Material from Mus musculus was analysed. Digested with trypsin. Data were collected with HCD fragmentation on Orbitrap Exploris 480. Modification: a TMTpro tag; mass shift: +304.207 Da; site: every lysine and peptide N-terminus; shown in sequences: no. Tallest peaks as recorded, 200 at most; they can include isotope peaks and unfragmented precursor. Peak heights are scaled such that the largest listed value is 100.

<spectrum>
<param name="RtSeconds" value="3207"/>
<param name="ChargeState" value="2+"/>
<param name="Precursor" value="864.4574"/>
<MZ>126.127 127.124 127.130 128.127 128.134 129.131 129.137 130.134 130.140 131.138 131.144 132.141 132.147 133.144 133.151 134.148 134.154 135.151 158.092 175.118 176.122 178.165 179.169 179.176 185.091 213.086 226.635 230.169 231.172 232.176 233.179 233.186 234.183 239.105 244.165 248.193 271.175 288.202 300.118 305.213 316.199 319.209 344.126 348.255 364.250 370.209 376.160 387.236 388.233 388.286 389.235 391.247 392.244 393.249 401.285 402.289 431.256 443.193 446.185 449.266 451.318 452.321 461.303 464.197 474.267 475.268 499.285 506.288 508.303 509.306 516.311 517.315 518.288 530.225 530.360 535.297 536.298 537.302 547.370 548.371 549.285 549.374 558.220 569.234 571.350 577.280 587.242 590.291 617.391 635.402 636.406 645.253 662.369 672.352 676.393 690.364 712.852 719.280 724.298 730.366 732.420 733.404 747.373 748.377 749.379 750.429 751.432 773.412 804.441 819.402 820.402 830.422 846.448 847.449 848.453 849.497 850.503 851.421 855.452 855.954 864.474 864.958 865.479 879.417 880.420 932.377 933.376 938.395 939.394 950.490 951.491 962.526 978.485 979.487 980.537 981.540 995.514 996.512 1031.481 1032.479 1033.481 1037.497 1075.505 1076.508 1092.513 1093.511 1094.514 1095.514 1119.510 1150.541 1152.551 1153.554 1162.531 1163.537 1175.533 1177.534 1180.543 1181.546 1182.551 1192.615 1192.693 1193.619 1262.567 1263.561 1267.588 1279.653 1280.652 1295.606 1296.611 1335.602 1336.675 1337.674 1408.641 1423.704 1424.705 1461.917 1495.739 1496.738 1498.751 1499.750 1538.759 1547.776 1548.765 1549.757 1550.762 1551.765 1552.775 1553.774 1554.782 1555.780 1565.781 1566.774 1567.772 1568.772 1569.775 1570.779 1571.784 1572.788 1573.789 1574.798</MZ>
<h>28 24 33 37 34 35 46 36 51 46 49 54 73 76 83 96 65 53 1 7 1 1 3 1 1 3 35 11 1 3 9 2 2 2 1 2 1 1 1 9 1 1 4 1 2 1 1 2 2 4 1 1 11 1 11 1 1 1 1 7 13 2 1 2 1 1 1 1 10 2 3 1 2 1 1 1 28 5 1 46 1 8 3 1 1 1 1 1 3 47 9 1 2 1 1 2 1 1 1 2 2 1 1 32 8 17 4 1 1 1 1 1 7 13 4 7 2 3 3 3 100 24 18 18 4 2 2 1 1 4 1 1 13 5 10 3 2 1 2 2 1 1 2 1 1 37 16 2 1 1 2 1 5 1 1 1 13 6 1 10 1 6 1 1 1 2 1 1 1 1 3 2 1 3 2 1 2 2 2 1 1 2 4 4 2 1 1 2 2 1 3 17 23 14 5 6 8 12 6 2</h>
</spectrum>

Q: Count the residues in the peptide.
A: The peptide has 11 residues.

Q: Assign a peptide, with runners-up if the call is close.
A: SGSPDMVDSPK
Conf.: very high
Alternatives: n/a

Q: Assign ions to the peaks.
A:
* 451.318 = y1
* 548.371 = y2
* 635.402 = y3
* 750.429 = y4
* 849.497 = y5
* 980.537 = y6
* 1192.615 = y8
* 1279.653 = y9
* 1336.675 = y10
* 392.244 = b1
* 449.266 = b2
* 536.298 = b3
* 748.377 = b5
* 879.417 = b6
* 978.485 = b7
* 1093.511 = b8
* 1180.543 = b9
* 530.360 = y2-H2O
* 617.391 = y3-H2O
* 732.420 = y4-H2O
* 733.404 = y4-NH3
* 962.526 = y6-H2O
* 431.256 = b2-H2O
* 518.288 = b3-H2O
* 730.366 = b5-H2O
* 1075.505 = b8-H2O
* 1162.531 = b9-H2O
* 364.250 = a1
* 508.303 = a3
* 851.421 = a6
* 950.490 = a7
* 1152.551 = a9
* 855.452 = prec-H2O²⁺
* 185.091 = SP internal
* 213.086 = PD internal
* 300.118 = SPD internal
* 344.126 = PDM internal
* 443.193 = PDMV internal
* 558.220 = PDMVD internal
* 645.253 = PDMVDS internal
* 305.213 = whole tag
* 126.127 = reporter
* 127.124 = reporter
* 127.130 = reporter
* 128.127 = reporter
* 128.134 = reporter
* 129.131 = reporter
* 129.137 = reporter
* 130.134 = reporter
* 130.140 = reporter
* 131.138 = reporter
* 131.144 = reporter
* 132.141 = reporter
* 132.147 = reporter
* 133.144 = reporter
* 133.151 = reporter
* 134.148 = reporter
* 134.154 = reporter
* 135.151 = reporter
* 393.249 = b1 M+1
* 452.321 = y1 M+1
* 509.306 = a3 M+1
* 537.302 = b3 M+1
* 549.374 = y2 M+1
* 636.406 = y3 M+1
* 749.379 = b5 M+1
* 751.432 = y4 M+1
* 850.503 = y5 M+1
* 855.954 = prec-H2O²⁺ M+1
* 880.420 = b6 M+1
* 951.491 = a7 M+1
* 979.487 = b7 M+1
* 981.540 = y6 M+1
* 1076.508 = b8-H2O M+1
* 1094.514 = b8 M+1
* 1095.514 = b8 M+2
* 1153.554 = a9 M+1
* 1163.537 = b9-H2O M+1
* 1181.546 = b9 M+1
* 1182.551 = b9 M+2
* 1193.619 = y8 M+1
* 1280.652 = y9 M+1
* 1337.674 = y10 M+1

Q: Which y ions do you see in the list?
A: y1, y2, y3, y4, y5, y6, y8, y9 and y10.